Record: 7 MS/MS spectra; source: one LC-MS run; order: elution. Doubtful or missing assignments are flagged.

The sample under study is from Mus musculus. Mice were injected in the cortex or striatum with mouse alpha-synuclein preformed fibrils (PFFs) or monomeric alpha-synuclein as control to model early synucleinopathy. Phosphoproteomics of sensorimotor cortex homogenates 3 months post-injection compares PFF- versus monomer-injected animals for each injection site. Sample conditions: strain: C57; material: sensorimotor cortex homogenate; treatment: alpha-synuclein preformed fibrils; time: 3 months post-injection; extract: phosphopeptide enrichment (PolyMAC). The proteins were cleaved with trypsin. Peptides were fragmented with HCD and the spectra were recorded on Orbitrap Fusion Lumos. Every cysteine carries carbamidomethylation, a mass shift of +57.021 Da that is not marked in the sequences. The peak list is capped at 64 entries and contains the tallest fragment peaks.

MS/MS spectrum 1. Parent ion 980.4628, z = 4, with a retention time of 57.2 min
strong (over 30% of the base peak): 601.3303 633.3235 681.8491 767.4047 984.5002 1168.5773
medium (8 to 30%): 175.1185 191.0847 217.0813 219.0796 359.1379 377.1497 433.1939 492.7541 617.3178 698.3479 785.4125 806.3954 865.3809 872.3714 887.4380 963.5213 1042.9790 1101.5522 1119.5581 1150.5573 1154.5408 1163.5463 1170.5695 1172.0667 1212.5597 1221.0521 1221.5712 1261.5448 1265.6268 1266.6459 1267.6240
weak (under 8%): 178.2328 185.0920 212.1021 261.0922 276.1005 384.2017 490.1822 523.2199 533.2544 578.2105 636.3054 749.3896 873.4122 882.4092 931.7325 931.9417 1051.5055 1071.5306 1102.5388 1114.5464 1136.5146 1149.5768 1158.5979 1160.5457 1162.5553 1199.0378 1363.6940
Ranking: {"SSGGTPLHS(ph)PLHTPRAS(ph)PTGTPGTTPPPSPGGGVGGAAWR picked at isotope +1": 0.10, "SSGGT(ph)PLHS(ph)PLHTPRASPTGTPGTTPPPSPGGGVGGAAWR picked at isotope +1": 0.10, "SSGGTPLHS(ph)PLHT(ph)PRASPTGTPGTTPPPSPGGGVGGAAWR picked at isotope +1": 0.10, "SSGGT(ph)PLHSPLHTPRAS(ph)PTGTPGTTPPPSPGGGVGGAAWR picked at isotope +1": 0.10}
The doubt is over which residue is modified.
Fragment annotation, assuming the first:
y14^2 633.3235
y13 1168.5773
y15^2 681.8491
y11 984.5002
y1 175.1185
y14 1265.6268
y6 617.3178
y10 887.4380
y11^2 492.7541
int(PGG) 212.1021
y12 1071.5306
b21-H3PO4^2 1051.5055
b17-H3PO4^2 873.4122

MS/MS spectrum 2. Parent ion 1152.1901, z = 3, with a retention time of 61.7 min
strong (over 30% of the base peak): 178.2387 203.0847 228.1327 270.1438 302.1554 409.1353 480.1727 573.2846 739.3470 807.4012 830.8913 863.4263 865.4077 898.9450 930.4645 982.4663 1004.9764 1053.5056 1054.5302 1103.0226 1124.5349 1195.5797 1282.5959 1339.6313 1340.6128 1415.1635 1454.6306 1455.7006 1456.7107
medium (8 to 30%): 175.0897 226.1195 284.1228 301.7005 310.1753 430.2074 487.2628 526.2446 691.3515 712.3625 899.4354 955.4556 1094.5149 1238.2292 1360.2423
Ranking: {"AMVQVSDQTMHSIPTS(ph)PSHGSAAAYQGFSPQR picked at isotope +1": 0.45, "AMVQVSDQTMHS(ph)IPTSPSHGSAAAYQGFSPQR picked at isotope +1": 0.15, "AMVQVS(ph)DQTMHSIPTSPSHGSAAAYQGFSPQR picked at isotope +1": 0.15, "AMVQVSDQT(ph)MHSIPTSPSHGSAAAYQGFSPQR picked at isotope +1": 0.05}
The doubt is over which residue is modified.
Fragment annotation, assuming the first:
b2 203.0847
y13 1339.6313
y10 1124.5349
y9 1053.5056
y12 1282.5959
y17-H3PO4^2 865.4077
y8 982.4663
y27-NH3^2 1454.6306
y16^2 830.8913
y11 1195.5797
b3 302.1554
y4 487.2628
b4 430.2074
y6 691.3515
a2 175.0897

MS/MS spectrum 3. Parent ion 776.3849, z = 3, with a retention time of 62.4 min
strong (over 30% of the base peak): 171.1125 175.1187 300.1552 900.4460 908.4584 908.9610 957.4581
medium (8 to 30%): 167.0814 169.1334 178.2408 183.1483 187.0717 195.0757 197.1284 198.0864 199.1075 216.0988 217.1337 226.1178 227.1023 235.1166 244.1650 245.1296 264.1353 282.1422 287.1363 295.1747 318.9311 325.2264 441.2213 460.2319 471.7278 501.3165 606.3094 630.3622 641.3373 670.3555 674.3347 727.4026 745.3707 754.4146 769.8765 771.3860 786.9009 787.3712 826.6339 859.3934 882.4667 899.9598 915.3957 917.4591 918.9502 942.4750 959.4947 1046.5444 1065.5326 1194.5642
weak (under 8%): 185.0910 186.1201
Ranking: {"VAEIPFNS(ph)TNKYQLSIHER picked at isotope +1": 0.50, "VAEIPFNST(ph)NKYQLSIHER picked at isotope +1": 0.35}
The doubt is over which residue is modified.
Fragment annotation, assuming the first:
y15-H3PO4^2+i 908.9610
b3 300.1552
y15-H3PO4^2 908.4584
b2 171.1125
y1 175.1187
y15^2 957.4581
y5 641.3373
y6 754.4146
y7 882.4667
y3 441.2213
y2-NH3 287.1363
b3-H2O 282.1422

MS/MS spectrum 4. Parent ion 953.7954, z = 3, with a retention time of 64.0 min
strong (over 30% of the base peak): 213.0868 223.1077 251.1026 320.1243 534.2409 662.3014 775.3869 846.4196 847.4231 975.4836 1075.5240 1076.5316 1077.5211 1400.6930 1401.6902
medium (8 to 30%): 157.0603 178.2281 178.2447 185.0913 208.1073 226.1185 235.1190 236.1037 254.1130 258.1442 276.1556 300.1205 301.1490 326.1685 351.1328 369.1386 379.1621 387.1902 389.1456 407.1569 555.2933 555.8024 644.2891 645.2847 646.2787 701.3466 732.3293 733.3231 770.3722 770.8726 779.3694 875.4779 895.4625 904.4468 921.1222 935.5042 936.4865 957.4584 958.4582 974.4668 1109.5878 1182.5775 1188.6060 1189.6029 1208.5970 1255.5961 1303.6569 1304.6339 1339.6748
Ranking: {"S(ph)QSLPHSATVTLSGTSDPHALADSALSK picked at isotope +1": 0.20, "RNTCNSTEKPEELVRTPEEANAGEK": 0.20}
Fragment annotation, assuming the first:
y11^2 555.2933
y16-NH3^2+i 770.8726
y11 1109.5878
y16-NH3^2 770.3722
y9 875.4779

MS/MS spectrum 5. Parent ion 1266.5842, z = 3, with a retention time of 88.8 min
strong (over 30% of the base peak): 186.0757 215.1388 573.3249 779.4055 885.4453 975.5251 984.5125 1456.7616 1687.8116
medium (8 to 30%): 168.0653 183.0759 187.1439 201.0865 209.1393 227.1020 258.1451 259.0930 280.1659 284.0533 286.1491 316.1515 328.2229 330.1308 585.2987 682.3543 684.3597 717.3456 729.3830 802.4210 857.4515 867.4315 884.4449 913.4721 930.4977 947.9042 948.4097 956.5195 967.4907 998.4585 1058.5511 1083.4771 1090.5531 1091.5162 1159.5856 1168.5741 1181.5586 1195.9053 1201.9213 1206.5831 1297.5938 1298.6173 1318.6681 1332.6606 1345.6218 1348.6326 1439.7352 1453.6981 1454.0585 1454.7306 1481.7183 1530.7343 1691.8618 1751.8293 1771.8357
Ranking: {"RES(ph)KEQQEDSSATSFSDLPLYLDDPVPPPSPER picked at isotope +1": 0.20, "RESKEQQEDSS(ph)ATSFSDLPLYLDDPVPPPSPER picked at isotope +1": 0.15, "RESKEQQEDS(ph)SATSFSDLPLYLDDPVPPPSPER picked at isotope +1": 0.15, "RESKEQQEDSSATS(ph)FSDLPLYLDDPVPPPSPER picked at isotope +1": 0.15}
The doubt is over which residue is modified.
Fragment annotation, assuming the first:
y7 779.4055
y9 975.5251
y15 1691.8618
y6 682.3543
b17-H3PO4^2+i 948.4097
b2 286.1491
y13 1481.7183
y10 1090.5531
y5 585.2987
y12 1318.6681
y32-H3PO4^2 1771.8357
int(PLYLDD) 717.3456
int(SDL) 316.1515
b17-H3PO4^2 947.9042

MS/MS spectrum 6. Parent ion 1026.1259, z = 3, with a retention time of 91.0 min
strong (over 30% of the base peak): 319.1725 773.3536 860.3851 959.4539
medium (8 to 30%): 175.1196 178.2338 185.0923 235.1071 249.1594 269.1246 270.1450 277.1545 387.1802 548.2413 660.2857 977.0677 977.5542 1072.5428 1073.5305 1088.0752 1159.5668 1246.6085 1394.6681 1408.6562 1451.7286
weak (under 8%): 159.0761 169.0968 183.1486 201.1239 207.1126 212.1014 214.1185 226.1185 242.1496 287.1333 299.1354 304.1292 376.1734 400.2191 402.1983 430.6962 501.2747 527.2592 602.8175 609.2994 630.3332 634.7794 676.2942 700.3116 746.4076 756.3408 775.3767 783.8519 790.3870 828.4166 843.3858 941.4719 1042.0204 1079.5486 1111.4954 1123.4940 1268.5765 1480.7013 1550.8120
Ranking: {"IYIDS(ph)PTNTSIS(ph)AASFSSLVSPQGGDGSR picked at isotope +2": 0.25, "IYIDS(ph)PTNTS(ph)ISAASFSSLVSPQGGDGSR picked at isotope +2": 0.20, "IYIDS(ph)PT(ph)NTSISAASFSSLVSPQGGDGSR picked at isotope +2": 0.15, "IYIDS(ph)PTNT(ph)SISAASFSSLVSPQGGDGSR picked at isotope +2": 0.10}
The doubt is over which residue is modified.
Fragment annotation, assuming the first:
y9 860.3851
y10 959.4539
y8 773.3536
y3 319.1725
b2 277.1545
y13 1246.6085
y12 1159.5668
a2 249.1594
y6 548.2413
y8^2 387.1802
y11 1072.5428
y1 175.1196
int(SP) 185.0923
int(SF) 235.1071
int(PQ) 226.1185
y15 1480.7013
int(SI) 201.1239
int(AS) 159.0761
y7 676.2942
int(SF-CO) 207.1126
y9^2 430.6962

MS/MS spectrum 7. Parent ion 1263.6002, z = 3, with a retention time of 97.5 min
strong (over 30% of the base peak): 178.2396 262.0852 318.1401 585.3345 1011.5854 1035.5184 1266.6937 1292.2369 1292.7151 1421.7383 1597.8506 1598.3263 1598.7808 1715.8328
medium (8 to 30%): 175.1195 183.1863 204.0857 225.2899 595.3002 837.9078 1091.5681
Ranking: {"TCFS(ph)PASDGSDFTFLRPLSVQQPSALALEPEALR picked at isotope +1": 0.25, "TCFS(ph)PASDGSDFTFLRPLSVQ(deam)QPSALALEPEALR": 0.10, "TCFS(ph)PASDGSDFTFLRPLSVQQ(deam)PSALALEPEALR": 0.10, "TCFSPAS(ph)DGSDFTFLRPLSVQQPSALALEPEALR picked at isotope +1": 0.05}
Fragment annotation, assuming the first:
y12 1266.6937
y30-NH3^2 1598.3263
y5 585.3345
b2 262.0852
y30-H2O^2 1597.8506
y26^2 1421.7383
y9 1011.5854
y23^2 1292.2369
y1 175.1195